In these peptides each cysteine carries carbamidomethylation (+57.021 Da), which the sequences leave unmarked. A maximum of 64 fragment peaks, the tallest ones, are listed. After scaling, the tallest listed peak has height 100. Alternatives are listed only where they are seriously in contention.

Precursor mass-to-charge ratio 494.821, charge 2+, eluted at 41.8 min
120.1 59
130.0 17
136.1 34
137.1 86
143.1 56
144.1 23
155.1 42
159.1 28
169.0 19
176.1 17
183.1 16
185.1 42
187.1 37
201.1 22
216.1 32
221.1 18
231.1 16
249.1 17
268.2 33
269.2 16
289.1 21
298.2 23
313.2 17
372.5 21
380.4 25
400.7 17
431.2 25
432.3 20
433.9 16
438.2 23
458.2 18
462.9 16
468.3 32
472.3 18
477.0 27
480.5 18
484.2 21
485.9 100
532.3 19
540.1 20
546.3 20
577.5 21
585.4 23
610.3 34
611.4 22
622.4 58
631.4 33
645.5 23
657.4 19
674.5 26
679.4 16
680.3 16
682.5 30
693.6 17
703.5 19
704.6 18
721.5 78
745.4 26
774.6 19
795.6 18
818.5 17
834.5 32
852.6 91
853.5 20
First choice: K(+8.01)GISDLVLK(+8.01)
Probability correct: 99%
Alternatives: none in contention
Calculated monoisotopic mass: 987.6299 Da | Matched intensity: 35% | From protein: ATP-binding cassette sub-family D member 3 (ABCD3, P28288) | Position in protein: 535-543 | Precursor neutral mass: 987.627 Da
Peak labels:
120.1 59 ?
130.0 17 ?
136.1 34 ?
137.1 86 y1-18
143.1 56 ?
144.1 23 ?
155.1 42 y1
159.1 28 ?
169.0 19 ?
176.1 17 b2-18
183.1 16 ?
185.1 42 ?
187.1 37 ?
201.1 22 ?
216.1 32 ?
221.1 18 ?
231.1 16 ?
249.1 17 ?
268.2 33 y2
269.2 16 ?
289.1 21 ?
298.2 23 ?
313.2 17 ?
372.5 21 ?
380.4 25 ?
400.7 17 ?
431.2 25 ?
432.3 20 ?
433.9 16 ?
438.2 23 ?
458.2 18 ?
462.9 16 ?
468.3 32 ?
472.3 18 ?
477.0 27 ?
480.5 18 y4
484.2 21 ?
485.9 100 precursor-18^2
532.3 19 ?
540.1 20 ?
546.3 20 ?
577.5 21 ?
585.4 23 ?
610.3 34 ?
611.4 22 ?
622.4 58 b6
631.4 33 ?
645.5 23 ?
657.4 19 ?
674.5 26 ?
679.4 16 ?
680.3 16 ?
682.5 30 y6
693.6 17 ?
703.5 19 b7-18
704.6 18 ?
721.5 78 b7
745.4 26 ?
774.6 19 ?
795.6 18 y7
818.5 17 ?
834.5 32 b8
852.6 91 y8
853.5 20 y8 M+1

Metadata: Sampled organism(s): Homo sapiens. SILAC-labelled HEK293 Flp-In T-REx cells, siRNA knockdown for 72 h, equal lysate amounts mixed, urea lysis, reduction/alkylation, tryptic in-solution digestion; Vanquish Neo UHPLC coupled to Orbitrap Ascend Tribrid. Experimental condition: strain: HEK293 Flp-In T-REx; material: whole cell lysate; medium: SILAC DMEM high glucose with 10% dialyzed FBS; time: 72 h after siRNA transfection; silac mix: TRABD siRNA versus non-targeting siRNA. Peptides were generated by digestion with trypsin. These are HCD spectra acquired on Orbitrap Ascend. Fragment tolerance: 0.5 m/z.